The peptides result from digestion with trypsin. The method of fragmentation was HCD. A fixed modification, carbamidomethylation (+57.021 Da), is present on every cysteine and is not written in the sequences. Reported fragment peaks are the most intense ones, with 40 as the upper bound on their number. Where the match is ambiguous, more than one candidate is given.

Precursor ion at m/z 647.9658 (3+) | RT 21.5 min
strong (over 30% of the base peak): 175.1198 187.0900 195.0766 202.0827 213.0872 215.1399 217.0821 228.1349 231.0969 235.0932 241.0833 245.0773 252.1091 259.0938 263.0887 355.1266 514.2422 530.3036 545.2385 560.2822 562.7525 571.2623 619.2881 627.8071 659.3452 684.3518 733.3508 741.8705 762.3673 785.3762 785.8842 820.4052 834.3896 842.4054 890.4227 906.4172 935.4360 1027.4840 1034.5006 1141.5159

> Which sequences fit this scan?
{"EENSDLLNHQEEEISR": "confident"}

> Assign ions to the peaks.
175.1198 is y1, 762.3673 is y6, 890.4227 is y7, 1027.4840 is y8, 514.2422 is y8 2+, 1141.5159 is y9, 571.2623 is y9 2+, 627.8071 is y10 2+, 684.3518 is y11 2+, 741.8705 is y12 2+, 785.3762 is y13 2+, 842.4054 is y14 2+, 259.0938 is b2, 562.7525 is y9-NH3 2+, 619.2881 is y10-NH3 2+, 733.3508 is y12-NH3 2+, 241.0833 is b2-H2O, 355.1266 is b3-H2O, 231.0969 is a2, 202.0827 is internal NS, 228.1349 is internal LN, 252.1091 is internal NH, 785.8842 is y13 2+ isotope

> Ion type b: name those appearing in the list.
b2.

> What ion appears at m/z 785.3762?
Peak m/z 785.3762 -> y13 2+: the last 13 residues (SDLLNHQEEEISR), charge 2+.

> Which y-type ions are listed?
y1, y6, y7, y8, y9, y10, y11, y12, y13 and y14.